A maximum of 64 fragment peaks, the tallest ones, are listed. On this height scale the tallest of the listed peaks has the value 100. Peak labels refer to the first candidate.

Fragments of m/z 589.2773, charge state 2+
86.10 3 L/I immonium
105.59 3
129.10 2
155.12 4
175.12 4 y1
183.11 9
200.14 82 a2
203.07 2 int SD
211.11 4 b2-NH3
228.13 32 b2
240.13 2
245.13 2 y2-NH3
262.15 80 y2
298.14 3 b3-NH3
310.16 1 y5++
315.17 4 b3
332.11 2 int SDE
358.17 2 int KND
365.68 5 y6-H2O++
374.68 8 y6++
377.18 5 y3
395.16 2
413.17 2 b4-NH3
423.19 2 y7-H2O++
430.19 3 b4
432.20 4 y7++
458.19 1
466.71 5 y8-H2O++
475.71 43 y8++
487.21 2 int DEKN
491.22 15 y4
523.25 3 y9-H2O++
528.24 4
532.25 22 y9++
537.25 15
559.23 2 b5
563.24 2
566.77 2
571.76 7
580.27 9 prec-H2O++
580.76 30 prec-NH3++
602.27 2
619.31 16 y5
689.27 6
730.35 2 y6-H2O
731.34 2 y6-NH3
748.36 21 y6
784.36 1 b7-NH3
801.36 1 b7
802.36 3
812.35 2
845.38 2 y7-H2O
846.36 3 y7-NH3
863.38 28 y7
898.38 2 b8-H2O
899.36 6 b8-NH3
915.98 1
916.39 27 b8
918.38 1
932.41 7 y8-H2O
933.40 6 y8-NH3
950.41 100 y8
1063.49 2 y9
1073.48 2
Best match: NLSDEKNDSR (0.99)
Molecular formula: C45H76N16O21; Error: +2.5 ppm; Explained intensity: 90%; Bonds covered: 9 of 9; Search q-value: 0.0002; Neutral mass: 1176.540 Da; Residues the ladder does not order: none

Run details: Experimental condition: organism: Saccharomyces cerevisiae. Protease used: trypsin. The fragmentation method was HCD.